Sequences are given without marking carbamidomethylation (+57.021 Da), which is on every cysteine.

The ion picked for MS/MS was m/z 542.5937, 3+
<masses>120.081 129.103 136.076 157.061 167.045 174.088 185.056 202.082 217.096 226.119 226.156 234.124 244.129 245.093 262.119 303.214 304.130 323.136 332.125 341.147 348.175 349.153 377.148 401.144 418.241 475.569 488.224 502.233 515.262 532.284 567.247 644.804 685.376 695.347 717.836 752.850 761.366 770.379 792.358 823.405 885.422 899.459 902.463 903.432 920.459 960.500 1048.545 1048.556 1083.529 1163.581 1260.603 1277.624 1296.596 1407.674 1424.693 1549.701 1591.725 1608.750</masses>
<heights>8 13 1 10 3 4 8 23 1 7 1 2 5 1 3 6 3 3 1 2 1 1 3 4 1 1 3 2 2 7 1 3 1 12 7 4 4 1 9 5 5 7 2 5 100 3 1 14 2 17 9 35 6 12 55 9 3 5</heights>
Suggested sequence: SNFNDKPQYNDRK
Est. probability: 99%
Modifications: none
Elemental formula: C69H104N22O24
Calculated monoisotopic mass: 1624.7594 Da
Error: -0.1 ppm
Matched intensity: 78%
Backbone bonds with an ion: 10 of 12
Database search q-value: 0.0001
Organism: Trichoplusia ni
Measured neutral mass: 1624.759 Da
Marked peaks: y7 (920.459); y11 (1424.693); y10 (1277.624); b2 (202.082); y9 (1163.581); y8 (1048.556); y1-H2O (129.103); y5 (695.347); y11-NH3 (1407.674); y10-NH3 (1260.603); imm(F) (120.081); b2-NH3 (185.056); int. PQ (226.119); y4 (532.284); y2 (303.214); y6 (823.405); y7-NH3 (903.432); int. DK (244.129); a2 (174.088); y12-NH3^2 (761.366); int. NF (262.119); int. FND (377.148); int. NF-CO (234.124); y4-NH3 (515.262); b3 (349.153); int. KP (226.156); y5^2 (348.175); b3-NH3 (332.125); imm(Y) (136.076); y11^3 (475.569); y3 (418.241)

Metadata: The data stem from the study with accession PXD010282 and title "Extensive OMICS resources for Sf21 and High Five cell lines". The study's record names Spodoptera frugiperda and Trichoplusia ni. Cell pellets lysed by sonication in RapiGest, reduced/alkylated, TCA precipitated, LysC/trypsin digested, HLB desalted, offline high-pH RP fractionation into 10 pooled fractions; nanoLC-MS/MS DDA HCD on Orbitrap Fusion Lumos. Sample details: strain: High Five; material: cells; extract: tryptic peptides, high pH reversed-phase prefractionated; method: MaxQuant Andromeda peak list, HCD FTMS. The peptides come from proteins digested with trypsin. These are deconvoluted peaks, so an ion of higher charge, the precursor included, can appear at its 1+ m/z.